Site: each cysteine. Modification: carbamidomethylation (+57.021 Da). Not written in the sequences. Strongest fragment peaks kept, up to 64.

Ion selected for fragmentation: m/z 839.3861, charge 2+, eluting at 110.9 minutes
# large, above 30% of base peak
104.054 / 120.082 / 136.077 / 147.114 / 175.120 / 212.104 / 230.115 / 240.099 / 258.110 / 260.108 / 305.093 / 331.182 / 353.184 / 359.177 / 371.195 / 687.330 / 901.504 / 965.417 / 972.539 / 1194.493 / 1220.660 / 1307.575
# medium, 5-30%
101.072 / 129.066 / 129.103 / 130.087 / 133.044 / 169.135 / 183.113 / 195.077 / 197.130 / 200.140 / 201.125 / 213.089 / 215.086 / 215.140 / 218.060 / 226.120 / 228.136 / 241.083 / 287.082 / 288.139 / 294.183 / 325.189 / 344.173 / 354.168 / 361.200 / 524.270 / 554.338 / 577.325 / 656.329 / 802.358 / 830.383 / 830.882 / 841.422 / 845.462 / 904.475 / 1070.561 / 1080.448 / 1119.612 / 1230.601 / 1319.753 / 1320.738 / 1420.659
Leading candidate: QEILNDYDYYWR
P(correct): 0.99
Modifications: none
Chemical formula: C78H104N18O24
Calculated monoisotopic mass: 1676.7471 Da
Precursor mass error: +6.3 ppm
Bonds covered: 10 of 11
Ion assignments:
a1 101.072
imm Y 136.077
y1 175.120
int(LN-CO) 200.140
int(LN) 228.136
a2 230.115
b2-H2O 240.099
b2-NH3 241.083
b2 258.110
y2-NH3 344.173
b3-H2O 353.184
b3-NH3 354.168
y2 361.200
b3 371.195
y3 524.270
y4 687.330
y5 802.358
precursor-H2O++ 830.383
precursor-H2O++ 13C 830.882
y6 965.417
y7 1080.448
y8 1194.493
y9 1307.575
y10 1420.659
Apparently also in the isolation window: AGMVVTFAPAGVTTEVK/2 at m/z 839.45, with b2 129.066, y1 147.114, b3 260.108, b4 359.177, y5 577.325, y9 901.504, y10 972.539, y11 1119.612, y12 1220.660

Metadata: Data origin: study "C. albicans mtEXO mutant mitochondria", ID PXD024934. Origin (species): Candida albicans. The study examines how loss of the main mitochondrial RNA-degrading complex (mtEXO) changes the mitochondrial proteome of Candida albicans. Proteins from mitochondria isolated from mutant and control strains were compared by LC-MS/MS. Recorded for this sample: material: isolated mitochondria; extract: FASP trypsin digest. The proteins underwent trypsin digestion. Instrument used: LTQ Orbitrap Elite. Fragmentation used: HCD.